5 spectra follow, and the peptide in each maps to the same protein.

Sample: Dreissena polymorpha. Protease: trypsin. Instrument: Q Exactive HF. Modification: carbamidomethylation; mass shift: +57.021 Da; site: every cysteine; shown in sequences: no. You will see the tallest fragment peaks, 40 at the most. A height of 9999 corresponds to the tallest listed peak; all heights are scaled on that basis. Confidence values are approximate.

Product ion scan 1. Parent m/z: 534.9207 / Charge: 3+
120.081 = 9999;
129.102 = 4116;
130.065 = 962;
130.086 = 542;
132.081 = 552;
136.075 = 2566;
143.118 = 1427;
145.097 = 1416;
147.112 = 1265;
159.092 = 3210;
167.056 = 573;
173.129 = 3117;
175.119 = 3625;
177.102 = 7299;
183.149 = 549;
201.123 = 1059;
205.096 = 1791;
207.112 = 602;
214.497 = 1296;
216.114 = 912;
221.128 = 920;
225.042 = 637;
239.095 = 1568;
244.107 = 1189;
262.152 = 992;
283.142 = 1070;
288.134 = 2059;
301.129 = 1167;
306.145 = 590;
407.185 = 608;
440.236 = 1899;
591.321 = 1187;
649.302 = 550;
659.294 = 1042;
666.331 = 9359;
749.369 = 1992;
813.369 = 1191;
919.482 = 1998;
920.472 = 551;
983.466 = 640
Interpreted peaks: 120.08 (immonium F), 159.09 (immonium W), 175.12 (y1), 177.10 (a2), 205.10 (b2), 216.11 (internal GW-CO), 244.11 (internal GW), 288.13 (b3-H2O), 301.13 (internal GWG), 306.15 (b3), 407.19 (y6^2), 440.24 (y3), 649.30 (y11^2), 659.29 (b7-H2O), 666.33 (y5), 749.37 (y6-CH4SO), 813.37 (y6), 983.47 (y8)
Call: GFTAGWGLM[Oxidation]PEQHR
How sure: near certain, 99%

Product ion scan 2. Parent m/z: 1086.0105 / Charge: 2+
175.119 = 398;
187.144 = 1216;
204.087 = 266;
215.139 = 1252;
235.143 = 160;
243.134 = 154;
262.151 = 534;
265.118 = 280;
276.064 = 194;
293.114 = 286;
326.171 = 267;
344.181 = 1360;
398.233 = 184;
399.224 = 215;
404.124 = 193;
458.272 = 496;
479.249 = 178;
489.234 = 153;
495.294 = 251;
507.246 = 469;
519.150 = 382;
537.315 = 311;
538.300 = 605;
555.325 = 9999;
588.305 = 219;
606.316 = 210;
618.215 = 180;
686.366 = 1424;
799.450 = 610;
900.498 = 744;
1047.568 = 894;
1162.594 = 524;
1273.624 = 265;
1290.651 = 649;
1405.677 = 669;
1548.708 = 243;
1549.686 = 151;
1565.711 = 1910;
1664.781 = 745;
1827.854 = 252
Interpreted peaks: 175.12 (y1), 187.14 (a2), 215.14 (b2), 243.13 (internal LE), 262.15 (y2), 265.12 (internal EY-CO), 276.06 (internal CD), 293.11 (internal EY), 326.17 (b3-H2O), 344.18 (b3), 404.12 (internal CDQ), 458.27 (y4), 479.25 (a4), 489.23 (b4-H2O), 507.25 (b4), 519.15 (internal CDQD), 537.32 (y5-H2O), 538.30 (y5-NH3), 555.33 (y5), 588.31 (b5-H2O), 606.32 (b5), 686.37 (y6), 799.45 (y7), 900.50 (y8), 1047.57 (y9), 1162.59 (y10), 1273.62 (y11-NH3), 1290.65 (y11), 1405.68 (y12), 1565.71 (y13), 1664.78 (y14), 1827.85 (y15)
Call: TLEYVCDQDFTLMPPVSR
How sure: near certain, 99%

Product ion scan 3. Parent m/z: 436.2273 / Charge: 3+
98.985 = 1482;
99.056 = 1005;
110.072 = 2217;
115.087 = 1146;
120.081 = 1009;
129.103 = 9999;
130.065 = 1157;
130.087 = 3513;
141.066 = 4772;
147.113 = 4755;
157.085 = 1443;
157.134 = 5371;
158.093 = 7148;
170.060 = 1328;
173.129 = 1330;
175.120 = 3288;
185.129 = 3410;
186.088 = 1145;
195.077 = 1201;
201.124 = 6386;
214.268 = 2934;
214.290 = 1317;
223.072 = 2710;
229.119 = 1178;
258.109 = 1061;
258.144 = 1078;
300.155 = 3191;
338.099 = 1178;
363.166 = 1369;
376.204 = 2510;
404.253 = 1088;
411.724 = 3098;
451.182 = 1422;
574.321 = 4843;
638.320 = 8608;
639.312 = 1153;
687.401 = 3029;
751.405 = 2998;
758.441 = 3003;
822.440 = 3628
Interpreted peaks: 129.10 (y1-H2O), 130.09 (y1-NH3), 147.11 (y1), 158.09 (a2), 186.09 (b2), 258.11 (internal AAD), 258.14 (y2-H2O), 300.16 (internal ADI), 376.20 (y6^2), 404.25 (y3), 411.72 (y7^2), 574.32 (y5-CH4SO), 638.32 (y5), 687.40 (y6-CH4SO), 751.41 (y6), 758.44 (y7-CH4SO), 822.44 (y7)
Call: NAADIAISM[Oxidation]KEK
How sure: near certain, 99%

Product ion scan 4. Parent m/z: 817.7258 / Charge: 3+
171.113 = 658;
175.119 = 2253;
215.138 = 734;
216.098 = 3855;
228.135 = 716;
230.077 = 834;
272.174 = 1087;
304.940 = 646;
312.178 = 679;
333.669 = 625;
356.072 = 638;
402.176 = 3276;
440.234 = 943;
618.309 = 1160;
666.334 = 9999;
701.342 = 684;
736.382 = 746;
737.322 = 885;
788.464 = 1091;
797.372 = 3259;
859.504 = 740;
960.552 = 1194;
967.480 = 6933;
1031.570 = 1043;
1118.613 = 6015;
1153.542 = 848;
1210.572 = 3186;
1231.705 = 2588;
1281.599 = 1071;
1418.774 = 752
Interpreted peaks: 171.11 (b2), 175.12 (y1), 230.08 (internal ND), 312.18 (y2), 333.67 (y5^2), 440.23 (y3), 666.33 (y5), 737.32 (b7), 797.37 (y6), 967.48 (y8), 1153.54 (y9), 1210.57 (y10), 1281.60 (y11)
Call: GLEHNDAKGFTAGWGLMPEQHR
How sure: near certain, 99%

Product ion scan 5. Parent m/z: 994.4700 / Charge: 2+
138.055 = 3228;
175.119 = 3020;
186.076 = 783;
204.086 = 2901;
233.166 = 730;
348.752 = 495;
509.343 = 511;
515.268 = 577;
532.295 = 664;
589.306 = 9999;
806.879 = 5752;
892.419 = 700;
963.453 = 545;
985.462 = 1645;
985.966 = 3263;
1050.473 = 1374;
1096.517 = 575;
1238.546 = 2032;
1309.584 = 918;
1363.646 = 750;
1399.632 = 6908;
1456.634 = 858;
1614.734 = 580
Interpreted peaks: 175.12 (y1), 233.17 (a2), 515.27 (b4-NH3), 532.30 (b4), 589.31 (y6), 806.88 (y16^2), 892.42 (y9), 963.45 (y10), 985.46 (p-H2O^2), 985.97 (p-NH3^2), 1050.47 (y11), 1096.52 (b10), 1238.55 (y13), 1309.58 (y14), 1399.63 (b13), 1614.73 (b16)
Call: FIDRFAGMSATSDSGAQAR
How sure: near certain, 99%

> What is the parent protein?
C3/C5 convertase (DPMN_149684, A0A9D4J5J2).

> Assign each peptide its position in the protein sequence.
TLEYVCDQDFTLMPPVSR (45-62), NAADIAISMKEK (150-161), FIDRFAGMSATSDSGAQAR (162-180), GLEHNDAKGFTAGWGLMPEQHR (543-564), GFTAGWGLMPEQHR (551-564).

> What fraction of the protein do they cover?
The coverage comes to 71 of 741 residues, or 10%.